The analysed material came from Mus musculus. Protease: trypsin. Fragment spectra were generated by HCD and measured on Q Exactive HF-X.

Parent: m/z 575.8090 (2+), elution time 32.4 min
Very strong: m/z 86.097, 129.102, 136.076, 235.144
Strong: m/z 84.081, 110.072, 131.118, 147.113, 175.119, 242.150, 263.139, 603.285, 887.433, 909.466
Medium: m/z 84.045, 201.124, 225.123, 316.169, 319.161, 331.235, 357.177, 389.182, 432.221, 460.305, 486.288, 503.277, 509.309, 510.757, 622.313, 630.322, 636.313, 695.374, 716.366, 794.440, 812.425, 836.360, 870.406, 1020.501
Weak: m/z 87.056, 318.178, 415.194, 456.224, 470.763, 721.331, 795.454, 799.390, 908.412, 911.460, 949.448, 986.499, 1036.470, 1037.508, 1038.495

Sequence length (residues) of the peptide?
A total of 10 residues.

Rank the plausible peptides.
LQDVADSFKK 99%

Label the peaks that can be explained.
84.045 = immonium Q-NH3; 84.081 = immonium K-NH3; 86.097 = immonium L/I; 129.102 = y1-H2O; 147.113 = y1; 225.123 = b2-NH3; 242.150 = b2; 357.177 = b3; 509.309 = y4; 510.757 = y9-NH3²⁺; 695.374 = y6; 794.440 = y7; 909.466 = y8; 986.499 = b9-H2O; 1020.501 = y9-NH3

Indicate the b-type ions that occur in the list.
b2 and b3.

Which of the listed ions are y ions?
y1, y4, y6, y7 and y8.

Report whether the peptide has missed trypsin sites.
1, after K9.